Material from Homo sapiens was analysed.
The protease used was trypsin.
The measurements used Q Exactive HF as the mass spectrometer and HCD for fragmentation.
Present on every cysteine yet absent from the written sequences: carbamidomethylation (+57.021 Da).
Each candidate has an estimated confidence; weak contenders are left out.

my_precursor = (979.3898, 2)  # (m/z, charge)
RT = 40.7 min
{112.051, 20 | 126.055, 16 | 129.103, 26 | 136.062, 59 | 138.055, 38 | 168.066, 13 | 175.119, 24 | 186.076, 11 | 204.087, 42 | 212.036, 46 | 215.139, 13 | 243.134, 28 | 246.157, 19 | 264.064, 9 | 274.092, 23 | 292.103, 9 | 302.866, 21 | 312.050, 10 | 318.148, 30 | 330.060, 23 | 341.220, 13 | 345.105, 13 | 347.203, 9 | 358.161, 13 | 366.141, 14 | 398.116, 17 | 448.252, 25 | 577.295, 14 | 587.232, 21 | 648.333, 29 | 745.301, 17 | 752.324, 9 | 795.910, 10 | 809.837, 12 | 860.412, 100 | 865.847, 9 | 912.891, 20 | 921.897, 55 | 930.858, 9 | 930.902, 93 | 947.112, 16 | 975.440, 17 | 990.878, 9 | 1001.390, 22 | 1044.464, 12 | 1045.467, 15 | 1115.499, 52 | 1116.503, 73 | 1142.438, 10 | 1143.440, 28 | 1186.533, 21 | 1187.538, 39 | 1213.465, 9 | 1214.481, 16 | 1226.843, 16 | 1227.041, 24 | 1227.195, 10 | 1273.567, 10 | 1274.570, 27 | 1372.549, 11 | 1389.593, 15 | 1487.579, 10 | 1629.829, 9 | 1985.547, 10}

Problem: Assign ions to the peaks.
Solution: y1 = 175.119; a2 = 215.139; b2 = 243.134; y2 = 246.157; int DND = 345.105; y3 = 347.203; b3 = 358.161; y4 = 448.252; y5 = 577.295; b5 = 587.232; y6 = 648.333; b7 = 745.301; y8 = 860.412; y9 = 975.440; y10-H3PO4 = 1044.464; y10-H3PO4 iso1 = 1045.467; y11-H3PO4 = 1115.499; y10 = 1142.438; y12-H3PO4 = 1186.533; y11 = 1213.465; y13-H3PO4 = 1273.567

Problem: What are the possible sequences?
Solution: LEDNDSAAS[+79.9663]DPDAETTAR, 99%